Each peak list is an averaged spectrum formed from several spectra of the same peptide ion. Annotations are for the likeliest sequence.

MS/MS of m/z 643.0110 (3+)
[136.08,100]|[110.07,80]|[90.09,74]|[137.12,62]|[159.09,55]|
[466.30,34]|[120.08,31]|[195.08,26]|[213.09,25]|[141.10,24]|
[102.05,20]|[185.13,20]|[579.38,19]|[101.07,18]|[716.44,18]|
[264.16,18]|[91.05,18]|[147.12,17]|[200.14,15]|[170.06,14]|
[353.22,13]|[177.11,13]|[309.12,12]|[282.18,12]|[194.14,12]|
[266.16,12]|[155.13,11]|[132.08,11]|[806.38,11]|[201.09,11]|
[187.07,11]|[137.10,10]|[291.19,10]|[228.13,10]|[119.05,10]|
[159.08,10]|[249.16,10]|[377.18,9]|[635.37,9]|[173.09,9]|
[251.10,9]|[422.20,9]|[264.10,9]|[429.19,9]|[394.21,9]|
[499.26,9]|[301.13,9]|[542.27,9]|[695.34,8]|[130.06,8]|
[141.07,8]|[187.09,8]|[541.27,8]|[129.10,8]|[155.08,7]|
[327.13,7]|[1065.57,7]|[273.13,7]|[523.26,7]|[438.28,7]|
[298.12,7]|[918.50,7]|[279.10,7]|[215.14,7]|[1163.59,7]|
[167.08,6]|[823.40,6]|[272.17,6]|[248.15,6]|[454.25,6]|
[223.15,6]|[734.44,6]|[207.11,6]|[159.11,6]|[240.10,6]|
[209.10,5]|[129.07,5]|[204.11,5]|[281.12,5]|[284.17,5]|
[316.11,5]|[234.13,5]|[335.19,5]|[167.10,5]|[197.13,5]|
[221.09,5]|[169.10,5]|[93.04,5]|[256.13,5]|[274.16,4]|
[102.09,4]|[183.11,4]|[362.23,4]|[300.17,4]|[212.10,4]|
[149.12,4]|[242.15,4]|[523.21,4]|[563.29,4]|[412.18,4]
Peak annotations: {"169.10": "b2 +AP", "918.50": "y7-NH3", "499.26": "b4-H2O", "141.10": "a2", "101.07": "immonium Q", "110.07": "immonium H", "120.08": "immonium F", "136.08": "immonium Y"}
Peptide: APKY[Carbamidomethyl]IQFSDH[Carbamidomethyl]IIAPR[Carbamidomethyl]
Chance of being right: 0.45
Close rivals: APK[Carbamidomethyl]Y[Carbamidomethyl]IQFSDHIIAPR[Carbamidomethyl] [0.10]; APKY[Carbamidomethyl]IQFSD[Carbamidomethyl]HIIAPR[Carbamidomethyl] [0.05]; none of these [0.40]
The fragments leave the site open.

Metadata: Biological source: Escherichia coli. Peptide fragmentation: HCD.